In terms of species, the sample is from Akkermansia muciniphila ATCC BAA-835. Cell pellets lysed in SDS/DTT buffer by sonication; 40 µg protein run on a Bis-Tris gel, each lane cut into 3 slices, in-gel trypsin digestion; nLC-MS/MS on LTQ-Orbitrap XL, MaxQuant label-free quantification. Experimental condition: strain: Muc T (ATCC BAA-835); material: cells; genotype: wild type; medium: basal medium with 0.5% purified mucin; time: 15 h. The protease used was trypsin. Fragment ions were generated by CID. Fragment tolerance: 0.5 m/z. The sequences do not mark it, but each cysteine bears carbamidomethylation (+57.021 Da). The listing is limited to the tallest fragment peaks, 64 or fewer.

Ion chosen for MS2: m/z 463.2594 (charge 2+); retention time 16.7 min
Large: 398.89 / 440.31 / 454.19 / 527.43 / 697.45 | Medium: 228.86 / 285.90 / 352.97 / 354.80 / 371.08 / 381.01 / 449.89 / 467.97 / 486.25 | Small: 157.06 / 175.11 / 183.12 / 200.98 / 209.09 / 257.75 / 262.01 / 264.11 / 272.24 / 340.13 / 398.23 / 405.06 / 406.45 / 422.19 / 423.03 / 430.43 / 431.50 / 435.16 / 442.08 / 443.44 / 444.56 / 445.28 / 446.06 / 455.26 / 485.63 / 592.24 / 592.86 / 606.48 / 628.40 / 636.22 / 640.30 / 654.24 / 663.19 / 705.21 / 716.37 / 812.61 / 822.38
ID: LDGISPAPR [99%]
Mass error: +1.5 ppm
Explained intensity: 62%
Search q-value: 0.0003
Protein: Chaperone protein DnaK (dnaK, B2UKV6)
Location: 456-464
Neutral mass: 924.504 Da
Residues the ladder does not order: P6-A7, P8-R9
Explained peaks:
| m/z | ion |
|---|---|
| 228.86 | b2 |
| 264.11 | y5^2 |
| 272.24 | y2 |
| 381.01 | b4-H2O |
| 422.19 | y4-H2O |
| 423.03 | y4-H2O isotope |
| 440.31 | y4 |
| 454.19 | precursor-H2O^2 |
| 486.25 | b5 |
| 527.43 | y5 |
| 640.30 | y6 |
| 697.45 | y7 |
| 812.61 | y8 |